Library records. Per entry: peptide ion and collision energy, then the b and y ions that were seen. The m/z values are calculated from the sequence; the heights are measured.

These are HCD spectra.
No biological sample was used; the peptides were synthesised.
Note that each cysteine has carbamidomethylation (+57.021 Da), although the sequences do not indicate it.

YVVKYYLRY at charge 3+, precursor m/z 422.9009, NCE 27
BEGIN PEAKS
182.0812 (2174) (y1)
263.1390 (2046) (b2)
338.1823 (754) (y2)
451.2664 (2505) (y3)
453.2476 (5791) (y6^2)
502.7818 (8433) (y7^2)
552.3160 (6748) (y8^2)
614.3297 (3357) (y4)
777.3930 (10000) (y5)
905.4880 (1599) (y6)
END PEAKS

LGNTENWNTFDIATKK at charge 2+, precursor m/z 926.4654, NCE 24
BEGIN PEAKS
147.1128 (1919) (y1)
171.1128 (521) (b2)
275.2078 (2720) (y2)
285.1557 (2078) (b3)
376.2554 (4419) (y3)
386.2034 (2247) (b4)
447.2926 (7778) (y4)
515.2460 (2820) (b5)
560.3766 (6885) (y5)
629.2889 (2218) (b6)
669.3461 (1060) (y11^2)
675.4036 (3445) (y6)
733.8674 (1065) (y12^2)
784.3912 (3821) (y13^2)
815.3682 (1815) (b7)
822.4720 (3047) (y7)
841.4127 (4558) (y14^2)
853.4127 (488) (b15^2)
869.9234 (4448) (y15^2)
923.5197 (4778) (y8)
929.4112 (1477) (b8)
1030.4589 (748) (b9)
1037.5626 (10000) (y9)
1223.6418 (6655) (y10)
1292.5542 (3879) (b11)
1337.6848 (9609) (y11)
1405.6383 (1272) (b12)
1466.7274 (3171) (y12)
1476.6754 (1180) (b13)
1567.7751 (1068) (y13)
END PEAKS

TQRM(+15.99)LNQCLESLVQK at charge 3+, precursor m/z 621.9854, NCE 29
BEGIN PEAKS
147.1128 (3086) (y1)
230.1135 (1552) (b2)
244.1656 (554) (y4^2)
275.1714 (3113) (y2)
323.6707 (361) (b5^2)
374.2398 (2217) (y3)
380.6922 (1875) (b6^2)
386.2146 (824) (b3)
444.7214 (3601) (b7^2)
487.3239 (1097) (y4)
488.7602 (363) (y8^2)
524.7368 (1985) (b8^2)
533.2501 (972) (b4)
574.3559 (5327) (y5)
581.2788 (500) (b9^2)
646.3341 (2435) (b5)
703.3985 (10000) (y6)
760.3770 (3982) (b6)
816.4825 (6948) (y7)
817.9213 (1552) (y13^2)
888.4356 (2378) (b7)
976.5132 (4414) (y8)
1048.4663 (444) (b8)
1104.5718 (566) (y9)
END PEAKS

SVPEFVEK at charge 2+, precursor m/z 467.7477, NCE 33
BEGIN PEAKS
147.1128 (2010) (y1)
187.1077 (2488) (b2)
276.1554 (743) (y2)
284.1605 (165) (b3)
374.6974 (10000) (y6^2)
522.2922 (2296) (y4)
651.3348 (1381) (y5)
748.3876 (5835) (y6)
788.3825 (276) (b7)
END PEAKS

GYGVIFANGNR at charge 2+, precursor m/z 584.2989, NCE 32
BEGIN PEAKS
175.1190 (1763) (y1)
221.0921 (2036) (b2)
278.1135 (5864) (b3)
346.1833 (956) (y3)
377.1819 (2113) (b4)
460.2263 (2554) (y4)
531.2634 (3621) (y5)
678.3318 (9194) (y6)
791.4158 (10000) (y7)
890.4843 (781) (y8)
947.5057 (3401) (y9)
END PEAKS

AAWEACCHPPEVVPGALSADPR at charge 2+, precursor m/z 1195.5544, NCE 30
BEGIN PEAKS
175.1190 (693) (y1)
272.1717 (10000) (y2)
329.1608 (69) (b3)
529.2405 (244) (b5)
658.3519 (76) (y6)
689.2712 (79) (b6)
702.8777 (193) (y14^2)
849.3018 (194) (b7)
883.4632 (912) (y9)
966.9402 (117) (b18^2)
966.9564 (117) (y18^2)
982.5316 (249) (y10)
986.3607 (1334) (b8)
1081.6000 (75) (y11)
1307.6954 (247) (y13)
1404.7482 (1425) (y14)
1408.5773 (200) (b12)
1507.6456 (285) (b13)
END PEAKS

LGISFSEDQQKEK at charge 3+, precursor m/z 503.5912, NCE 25
BEGIN PEAKS
147.1128 (144) (y1)
171.1128 (872) (b2)
276.1554 (179) (y2)
284.1969 (271) (b3)
330.6874 (66) (y5^2)
371.2289 (145) (b4)
388.2009 (132) (y6^2)
404.2504 (132) (y3)
452.7222 (98) (y7^2)
496.2382 (848) (y8^2)
518.2973 (21) (b5)
532.3090 (85) (y4)
569.7724 (1906) (y9^2)
613.2884 (7939) (y10^2)
617.3091 (14) (b11^2)
660.3675 (256) (y5)
669.8304 (3645) (y11^2)
681.8304 (41) (b12^2)
698.3412 (10000) (y12^2)
775.3945 (253) (y6)
849.3989 (18) (b8)
904.4371 (175) (y7)
991.4691 (513) (y8)
1138.5375 (103) (y9)
1225.5696 (132) (y10)
END PEAKS

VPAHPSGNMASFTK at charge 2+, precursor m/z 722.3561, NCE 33
BEGIN PEAKS
147.1128 (1594) (y1)
197.1284 (1120) (b2)
248.1605 (2070) (y2)
268.1656 (486) (b3)
380.6905 (134) (b8^2)
395.2289 (743) (y3)
405.2245 (4285) (b4)
446.2107 (224) (b9^2)
481.7293 (198) (b10^2)
482.2609 (1194) (y4)
502.2773 (85) (b5)
520.2475 (905) (y10^2)
525.2453 (190) (b11^2)
553.2980 (710) (y5)
588.7770 (2168) (y11^2)
624.2955 (181) (y12^2)
649.3033 (94) (b13^2)
672.8219 (2673) (y13^2)
684.3385 (294) (y6)
760.3737 (319) (b8)
798.3815 (134) (y7)
855.4029 (474) (y8)
891.4141 (371) (b9)
942.4349 (961) (y9)
962.4512 (476) (b10)
1039.4877 (10000) (y10)
1049.4833 (539) (b11)
1176.5466 (272) (y11)
1196.5518 (378) (b12)
1247.5837 (699) (y12)
1297.5994 (232) (b13)
1344.6365 (148) (y13)
END PEAKS

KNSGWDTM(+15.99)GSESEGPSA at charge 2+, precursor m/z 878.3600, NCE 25
BEGIN PEAKS
177.0870 (601) (y2)
243.1452 (562) (b2)
274.1397 (10000) (y3)
330.1772 (366) (b3)
331.1612 (9385) (y4)
460.2038 (1517) (y5)
547.2358 (2233) (y6)
573.2780 (2839) (b5)
676.2784 (801) (y7)
688.3049 (2235) (b6)
713.2830 (479) (b13^2)
741.7937 (980) (b14^2)
789.3526 (1365) (b7)
820.3319 (1826) (y9)
833.8361 (1597) (b16^2)
936.3880 (2192) (b8)
967.3673 (505) (y10)
993.4095 (588) (b9)
1068.4150 (1091) (y11)
1080.4415 (1075) (b10)
1209.4841 (1804) (b11)
1296.5161 (965) (b12)
1425.5587 (2285) (b13)
1426.5427 (659) (y14)
1482.5802 (1450) (b14)
END PEAKS

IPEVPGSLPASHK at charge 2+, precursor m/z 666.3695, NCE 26
BEGIN PEAKS
147.1128 (103) (y1)
211.1441 (752) (b2)
284.1717 (147) (y2)
340.1867 (2174) (b3)
371.2037 (111) (y3)
439.2551 (3718) (b4)
442.2408 (34) (y4)
447.2456 (1047) (y9^2)
496.7798 (572) (y10^2)
536.3079 (82) (b5)
539.2936 (802) (y5)
561.3011 (135) (y11^2)
593.3168 (209) (b12^2)
593.3293 (209) (b6)
609.8275 (4875) (y12^2)
652.3777 (165) (y6)
680.3614 (132) (b7)
739.4097 (113) (y7)
793.4454 (159) (b8)
796.4312 (383) (y8)
893.4839 (10000) (y9)
961.5353 (28) (b10)
992.5524 (568) (y10)
1048.5674 (96) (b11)
1121.5950 (626) (y11)
1185.6262 (59) (b12)
1218.6477 (178) (y12)
END PEAKS

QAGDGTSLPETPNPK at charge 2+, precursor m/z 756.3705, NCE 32
BEGIN PEAKS
147.1128 (185) (y1)
200.1030 (916) (b2)
244.1656 (2495) (y2)
257.1244 (246) (b3)
358.2085 (414) (y3)
372.1514 (238) (b4)
391.7058 (374) (y7^2)
429.1729 (131) (b5)
455.2613 (3523) (y4)
556.3090 (1677) (y5)
617.2526 (65) (b7)
685.3515 (310) (y6)
730.3366 (81) (b8)
782.4043 (10000) (y7)
895.4883 (1324) (y8)
982.5204 (2072) (y9)
1083.5681 (511) (y10)
1140.5895 (1065) (y11)
1255.6165 (279) (y12)
1312.6379 (1337) (y13)
1365.6281 (50) (b14)
1383.6750 (242) (y14)
END PEAKS

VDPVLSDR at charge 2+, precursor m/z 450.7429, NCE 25
BEGIN PEAKS
175.1190 (167) (y1)
215.1026 (922) (b2)
290.1459 (24) (y2)
295.1689 (17) (y5^2)
312.1554 (213) (b3)
343.6952 (10000) (y6^2)
377.1779 (530) (y3)
401.2087 (381) (y7^2)
411.2238 (62) (b4)
490.2620 (2157) (y4)
524.3079 (43) (b5)
589.3304 (685) (y5)
686.3832 (2661) (y6)
801.4101 (285) (y7)
END PEAKS

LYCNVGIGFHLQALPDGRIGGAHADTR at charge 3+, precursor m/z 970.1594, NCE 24
BEGIN PEAKS
175.1190 (1260) (y1)
276.1666 (10000) (y2)
437.1853 (938) (b3)
551.2283 (897) (b4)
555.7917 (3916) (y11^2)
650.2966 (2004) (b5)
661.8316 (2505) (y13^2)
707.3181 (883) (b6)
718.3737 (618) (y14^2)
753.8922 (834) (y15^2)
784.3696 (439) (y8)
817.9215 (1075) (y16^2)
820.4022 (580) (b7)
874.4636 (1311) (y17^2)
877.4236 (361) (b8)
897.4537 (436) (y9)
942.9930 (1643) (y18^2)
1016.5272 (916) (y19^2)
1024.4921 (388) (b9)
1045.0380 (5327) (y20^2)
1101.5800 (968) (y21^2)
1130.0907 (5107) (y22^2)
1161.5510 (844) (b10)
1236.6464 (978) (y24^2)
1316.6617 (369) (y25^2)
1317.1558 (3215) (b25^2)
1586.8148 (549) (b14)
END PEAKS

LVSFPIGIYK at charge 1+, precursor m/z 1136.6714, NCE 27
BEGIN PEAKS
213.1598 (214) (b2)
310.1761 (368) (y2)
423.2602 (261) (y3)
480.2816 (2832) (y4)
544.3130 (641) (b5)
657.3970 (414) (b6)
690.4185 (10000) (y6)
714.4185 (741) (b7)
827.5026 (1741) (b8)
837.4869 (1709) (y7)
924.5189 (2615) (y8)
990.5659 (798) (b9)
END PEAKS